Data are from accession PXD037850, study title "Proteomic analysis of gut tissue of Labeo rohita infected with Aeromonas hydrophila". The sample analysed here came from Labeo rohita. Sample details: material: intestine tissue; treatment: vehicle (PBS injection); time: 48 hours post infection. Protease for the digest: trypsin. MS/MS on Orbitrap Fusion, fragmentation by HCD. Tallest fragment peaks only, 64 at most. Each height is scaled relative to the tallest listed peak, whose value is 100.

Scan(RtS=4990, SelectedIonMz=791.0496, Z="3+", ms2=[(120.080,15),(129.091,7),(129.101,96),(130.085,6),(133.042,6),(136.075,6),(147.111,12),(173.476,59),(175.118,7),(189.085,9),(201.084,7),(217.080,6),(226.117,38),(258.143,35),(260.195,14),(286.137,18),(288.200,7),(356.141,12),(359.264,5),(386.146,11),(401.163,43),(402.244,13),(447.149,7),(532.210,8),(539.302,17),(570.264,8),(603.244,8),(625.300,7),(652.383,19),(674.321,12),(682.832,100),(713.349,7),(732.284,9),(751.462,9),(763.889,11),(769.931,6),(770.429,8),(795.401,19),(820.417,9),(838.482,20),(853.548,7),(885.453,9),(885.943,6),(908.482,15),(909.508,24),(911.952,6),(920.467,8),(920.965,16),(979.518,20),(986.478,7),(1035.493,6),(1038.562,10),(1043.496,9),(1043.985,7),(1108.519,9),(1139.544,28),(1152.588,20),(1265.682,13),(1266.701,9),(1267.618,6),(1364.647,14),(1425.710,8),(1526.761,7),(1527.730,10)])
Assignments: 129.101 a(1); 133.042 C(cam) immonium; 175.118 y(1); 201.084 internal AE; 258.143 a(2); 286.137 b(2); 288.200 y(2); 401.163 b(3); 402.244 y(3); 447.149 internal EDMA; 532.210 b(4); 539.302 y(4); 603.244 b(5); 652.383 y(5); 713.349 y(12)++; 732.284 b(6); 751.462 y(6); 763.889 y(13)++; 820.417 y(14)++; 838.482 y(7); 909.508 y(8); 911.952 y(16)-NH3++; 920.467 y(16)++; 920.965 y(16)++ M+1; 1038.562 y(9); 1043.496 y(18)++; 1152.588 y(10); 1265.682 y(11); 1425.710 y(12); 1526.761 y(13)
Matches:
1) [Carbamidomethyl]-VEDMAELTC[Carbamidomethyl]LNEASVLHNLR (medium)
2) VE[Carbamidomethyl]DMAELTC[Carbamidomethyl]LNEASVLHNLR (very low)
These differ only in where the modification sits.